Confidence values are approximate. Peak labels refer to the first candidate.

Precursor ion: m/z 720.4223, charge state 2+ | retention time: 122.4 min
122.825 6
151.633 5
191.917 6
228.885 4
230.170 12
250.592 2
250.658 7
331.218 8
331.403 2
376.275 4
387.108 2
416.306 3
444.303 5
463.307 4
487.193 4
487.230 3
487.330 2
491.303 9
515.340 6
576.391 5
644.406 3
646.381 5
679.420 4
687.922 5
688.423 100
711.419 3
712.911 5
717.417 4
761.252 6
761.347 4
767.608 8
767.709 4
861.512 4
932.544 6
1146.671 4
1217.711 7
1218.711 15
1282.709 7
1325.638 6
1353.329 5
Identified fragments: tag ion 230.17 | b1 331.22 | y1 376.28 | a2 416.31 | b2 444.30 | y2 463.31 | b3 515.34 | y3 576.39 | b4 646.38 | precursor-CH4SO++ 688.42 | precursor-H2O++ 711.42 | b5 717.42 | y6-CH4SO 861.51 | y7-CH4SO 932.54
Top hit: [TMT6plex]-TIAMAM[Oxidation]LSK[TMT6plex]
Est. probability: 0.99
Formula: C57[13C]8H116N12[15N]2O17S2
Precursor error: +0.5 ppm
Matched intensity: 56%
Backbone bonds with an ion: 8 of 8
Order not shown by the fragments: none

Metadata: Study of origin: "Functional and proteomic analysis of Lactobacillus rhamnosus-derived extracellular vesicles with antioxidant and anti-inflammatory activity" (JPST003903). Source species: Lacticaseibacillus rhamnosus. Conditions of this sample: strain: BS-Pro-8 (KCTC 15876BP); material: bacterial vesicles (extracellular vesicles and cell-derived vesicles, pooled); method: TMT 6-plex, nano-LC C18, Orbitrap Exploris 480; tmt channels: extracellular vesicles and cell-derived vesicles. The sample was digested using trypsin. Precursor fragmentation: HCD.